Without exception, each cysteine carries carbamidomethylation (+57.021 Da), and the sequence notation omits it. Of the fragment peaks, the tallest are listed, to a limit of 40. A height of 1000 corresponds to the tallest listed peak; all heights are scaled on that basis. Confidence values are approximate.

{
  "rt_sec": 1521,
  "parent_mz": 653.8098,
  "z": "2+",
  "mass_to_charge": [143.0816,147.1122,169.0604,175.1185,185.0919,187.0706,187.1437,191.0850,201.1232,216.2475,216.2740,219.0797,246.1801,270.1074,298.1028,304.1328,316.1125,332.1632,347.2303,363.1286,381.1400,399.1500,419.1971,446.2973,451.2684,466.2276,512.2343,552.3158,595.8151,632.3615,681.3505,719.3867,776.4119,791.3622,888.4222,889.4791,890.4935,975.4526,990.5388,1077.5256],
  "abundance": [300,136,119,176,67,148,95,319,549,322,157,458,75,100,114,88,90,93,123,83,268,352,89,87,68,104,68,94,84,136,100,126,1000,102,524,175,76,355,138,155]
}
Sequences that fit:
1. SMISPSGSCGPVK (0.99)
Molecular formula: C53H91N15O19S2; Calculated monoisotopic mass: 1305.6057 Da; Mass error: -0.5 ppm; Backbone bonds with an ion: 6 of 12; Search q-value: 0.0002; Protein: General transcription factor II-I (GTF2I, A7MB80); Taxon: Bos taurus
Annotated peaks:
147.1122	y1+
191.0850	a2+
219.0797	b2+
246.1801	y2+
332.1632	b3+
419.1971	b4+
791.3622	y8+
888.4222	y9+
975.4526	y10+
Probable second peptide in the scan: EGETIGSGEVTVK, 2+, precursor 653.33. Ions: b2+ 187.0706, b3+ 316.1125, y3+ 347.2303, y4+ 446.2973, y6+ 632.3615, y7+ 719.3867, y8+ 776.4119, y10+ 990.5388

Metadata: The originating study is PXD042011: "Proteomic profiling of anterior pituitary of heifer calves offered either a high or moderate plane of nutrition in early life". The sample analysed here came from Bos taurus. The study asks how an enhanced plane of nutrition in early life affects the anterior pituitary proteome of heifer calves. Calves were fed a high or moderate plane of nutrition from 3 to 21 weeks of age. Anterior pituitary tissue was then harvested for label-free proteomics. Conditions of this sample: material: anterior pituitary; time: 21 weeks of age. The digest was prepared with trypsin. MS instrument: Q Exactive HF | fragmentation: HCD.